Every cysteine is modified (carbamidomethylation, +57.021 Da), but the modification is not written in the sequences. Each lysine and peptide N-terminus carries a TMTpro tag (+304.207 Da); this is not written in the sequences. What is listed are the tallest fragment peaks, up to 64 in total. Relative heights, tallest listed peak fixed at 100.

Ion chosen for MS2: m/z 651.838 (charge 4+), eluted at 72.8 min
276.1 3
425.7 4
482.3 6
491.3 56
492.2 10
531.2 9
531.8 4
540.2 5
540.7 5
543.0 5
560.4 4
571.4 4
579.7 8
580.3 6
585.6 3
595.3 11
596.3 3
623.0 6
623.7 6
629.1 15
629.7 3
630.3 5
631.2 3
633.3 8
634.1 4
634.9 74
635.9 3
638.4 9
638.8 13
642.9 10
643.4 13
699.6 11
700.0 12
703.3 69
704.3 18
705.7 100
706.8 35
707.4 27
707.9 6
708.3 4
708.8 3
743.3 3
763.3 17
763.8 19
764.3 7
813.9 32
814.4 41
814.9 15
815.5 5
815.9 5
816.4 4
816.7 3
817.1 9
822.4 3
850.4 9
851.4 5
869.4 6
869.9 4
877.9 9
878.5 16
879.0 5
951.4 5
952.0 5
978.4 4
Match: ADPDFQTLHRPEANILCFR (very strong, 99%)
Chemical formula: C109[13C]7H179N31[15N]2O33S
Matched intensity: 54%
Bond coverage: 10 of 18
Stretches of unproven order: A1-D2, P3-D4, L8-H9, P11-A13, N14-I15, C17-R19
Assigned peaks: y3 482.3; y4 595.3; y6 822.4; y10^2 638.4; y12^2 763.8; y13^2 813.9; y14^2 877.9; y15^2 951.4; y15^3 634.9; y17^3 705.7; b2 491.3; b4 703.3; b5 850.4; b6 978.4; b10^2 743.3; b2 iso1 492.2; y4 iso1 596.3; b4 iso1 704.3; b5 iso1 851.4

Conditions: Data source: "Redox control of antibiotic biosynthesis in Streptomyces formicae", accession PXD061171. The sample comes from Streptomyces formicae. Conditions of this sample: material: whole-cell biomass; medium: SFM agar; time: 5 days growth. The enzyme used for digestion was trypsin. MS instrument: Orbitrap Eclipse | fragmentation: CID. Expect fragment mass errors of up to 0.5 m/z.